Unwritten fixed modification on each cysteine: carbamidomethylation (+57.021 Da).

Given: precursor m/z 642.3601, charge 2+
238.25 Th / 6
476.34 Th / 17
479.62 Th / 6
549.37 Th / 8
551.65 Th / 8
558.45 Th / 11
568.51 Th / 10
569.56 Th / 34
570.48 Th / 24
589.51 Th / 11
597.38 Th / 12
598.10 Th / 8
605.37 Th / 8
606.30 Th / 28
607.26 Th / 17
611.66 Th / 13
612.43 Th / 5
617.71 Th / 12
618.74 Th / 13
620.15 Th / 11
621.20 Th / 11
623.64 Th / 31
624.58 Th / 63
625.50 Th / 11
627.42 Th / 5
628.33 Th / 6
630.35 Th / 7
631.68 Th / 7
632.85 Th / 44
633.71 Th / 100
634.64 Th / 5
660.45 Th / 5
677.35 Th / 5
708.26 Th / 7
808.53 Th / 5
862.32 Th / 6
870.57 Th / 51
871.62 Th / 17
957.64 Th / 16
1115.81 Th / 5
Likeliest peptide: APSASPLAIHASR(+6) (confident)
PTMs: a heavy SILAC label on R13
Bonds covered: 6 of 12
From protein: MICAL-like protein 1 (Micall1, Q8BGT6)
Species: Mus musculus
Residues whose order the peaks leave open: A1-P2, S3-A4, P6-L7, H10-R13
Peak annotations: b3-H2O 238.25 | y4 476.34 | y9^2 479.62 | y11-H2O^2 549.37 | y11^2 558.45 | y5 589.51 | y12-H2O^2 598.10 | b7-H2O 606.30 | b7 624.58 | b7+i 625.50 | parent-H2O^2 633.71 | y6 660.45 | b8-H2O 677.35 | b9 808.53 | y8 870.57 | y8+i 871.62 | y9 957.64 | y11 1115.81

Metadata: In terms of species, the sample is from Mus musculus. The digestion used trypsin. The mass spectrometer was LTQ Orbitrap. Fragment m/z values are accurate only to about 0.5.